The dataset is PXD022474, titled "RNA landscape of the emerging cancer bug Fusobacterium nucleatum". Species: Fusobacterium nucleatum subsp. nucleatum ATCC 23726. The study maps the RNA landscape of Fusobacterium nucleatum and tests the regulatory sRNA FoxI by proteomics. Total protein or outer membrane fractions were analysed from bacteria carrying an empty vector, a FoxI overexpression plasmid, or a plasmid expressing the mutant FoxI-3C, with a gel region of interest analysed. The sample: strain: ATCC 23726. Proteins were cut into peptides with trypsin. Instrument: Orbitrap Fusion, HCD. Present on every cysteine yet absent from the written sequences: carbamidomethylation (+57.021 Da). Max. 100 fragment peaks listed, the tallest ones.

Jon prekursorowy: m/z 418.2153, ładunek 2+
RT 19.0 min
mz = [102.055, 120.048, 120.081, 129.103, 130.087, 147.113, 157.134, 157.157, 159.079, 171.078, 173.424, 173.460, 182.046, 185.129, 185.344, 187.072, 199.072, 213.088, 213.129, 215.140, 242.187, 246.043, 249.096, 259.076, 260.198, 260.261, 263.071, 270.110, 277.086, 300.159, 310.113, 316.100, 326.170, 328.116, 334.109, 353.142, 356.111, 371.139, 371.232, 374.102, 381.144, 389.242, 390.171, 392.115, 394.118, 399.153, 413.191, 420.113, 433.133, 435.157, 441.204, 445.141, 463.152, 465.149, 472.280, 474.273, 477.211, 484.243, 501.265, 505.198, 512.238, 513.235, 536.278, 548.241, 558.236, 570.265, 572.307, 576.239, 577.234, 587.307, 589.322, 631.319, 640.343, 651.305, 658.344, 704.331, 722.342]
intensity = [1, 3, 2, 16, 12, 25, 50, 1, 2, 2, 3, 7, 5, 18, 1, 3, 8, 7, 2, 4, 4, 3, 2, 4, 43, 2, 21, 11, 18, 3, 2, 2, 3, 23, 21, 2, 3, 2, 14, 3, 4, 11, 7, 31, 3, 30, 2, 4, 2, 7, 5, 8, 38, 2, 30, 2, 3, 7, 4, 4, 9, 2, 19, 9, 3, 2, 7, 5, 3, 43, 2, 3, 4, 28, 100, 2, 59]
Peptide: IADM(+15.99)EIK, 0.99
Mods: oxidation on M4; Monoisotopic mass: 834.4157 Da; Explained intensity: 70%; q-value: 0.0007; From protein: Acyl-CoA dehydrogenase, C-terminal domain protein (acdA, D5REL3); Residues: 283-289; Organism: Fusobacterium nucleatum; Measured neutral mass: 834.416 Da
Interpreted peaks: 658.344 (y(6)-CH4SO), 722.342 (y(6)), 157.134 (a(2)), 260.198 (y(2)), 587.307 (y(5)-CH4SO), 463.152 (int ADM(+15.99)E), 392.115 (int DM(+15.99)E), 472.280 (y(4)-CH4SO), 651.305 (y(5)), 147.113 (y(1)), 334.109 (int ADM(+15.99)), 536.278 (y(4)), 185.129 (b(2)), 129.103 (y(1)-H2O), 371.232 (y(3)-H2O), 130.087 (y(1)-NH3), 389.242 (y(3)), 548.241 (a(5)), 512.238 (b(5)-CH4SO), 390.171 (int M(+15.99)EI), 576.239 (b(5)), 242.187 (y(2)-H2O), 505.198 (int DM(+15.99)EI), 374.102 (int DM(+15.99)E-H2O), 300.159 (b(3)), 704.331 (y(6)-H2O), 102.055 (imm E)